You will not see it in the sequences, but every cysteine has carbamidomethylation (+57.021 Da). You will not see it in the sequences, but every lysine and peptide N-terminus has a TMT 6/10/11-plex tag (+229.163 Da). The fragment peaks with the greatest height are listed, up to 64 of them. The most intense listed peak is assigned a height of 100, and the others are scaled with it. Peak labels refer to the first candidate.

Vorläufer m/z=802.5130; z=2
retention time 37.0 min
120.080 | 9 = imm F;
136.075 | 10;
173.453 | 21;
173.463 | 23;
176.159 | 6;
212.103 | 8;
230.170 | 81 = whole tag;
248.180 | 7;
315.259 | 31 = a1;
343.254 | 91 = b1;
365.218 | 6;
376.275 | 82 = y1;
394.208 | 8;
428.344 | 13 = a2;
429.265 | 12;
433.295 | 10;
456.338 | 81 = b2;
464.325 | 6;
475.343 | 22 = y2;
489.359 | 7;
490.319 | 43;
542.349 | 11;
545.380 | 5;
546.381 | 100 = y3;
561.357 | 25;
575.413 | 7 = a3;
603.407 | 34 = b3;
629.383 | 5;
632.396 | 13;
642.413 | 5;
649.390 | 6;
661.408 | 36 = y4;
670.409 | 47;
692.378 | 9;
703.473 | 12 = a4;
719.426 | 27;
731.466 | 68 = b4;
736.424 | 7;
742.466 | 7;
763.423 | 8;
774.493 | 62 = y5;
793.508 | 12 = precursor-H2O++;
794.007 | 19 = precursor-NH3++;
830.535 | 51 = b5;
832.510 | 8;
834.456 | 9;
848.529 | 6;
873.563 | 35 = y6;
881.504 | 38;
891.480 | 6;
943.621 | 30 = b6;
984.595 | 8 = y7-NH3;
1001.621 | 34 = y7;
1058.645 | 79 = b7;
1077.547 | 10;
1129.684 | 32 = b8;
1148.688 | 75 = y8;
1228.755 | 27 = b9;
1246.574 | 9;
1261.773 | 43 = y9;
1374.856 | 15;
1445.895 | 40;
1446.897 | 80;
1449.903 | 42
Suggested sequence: LIFQVLDAVK
Est. probability: 0.99
PTMs: only the fixed ones; Calculated monoisotopic mass: 1603.0115 Da; Backbone bonds with an ion: 9 of 9; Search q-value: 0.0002; Order not shown by the fragments: none

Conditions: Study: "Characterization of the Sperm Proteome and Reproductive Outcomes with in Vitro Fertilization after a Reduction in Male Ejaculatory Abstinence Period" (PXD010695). Sample: Homo sapiens. Enzymatic digestion was performed using trypsin. Fragment spectra were generated by HCD and measured on Orbitrap Fusion.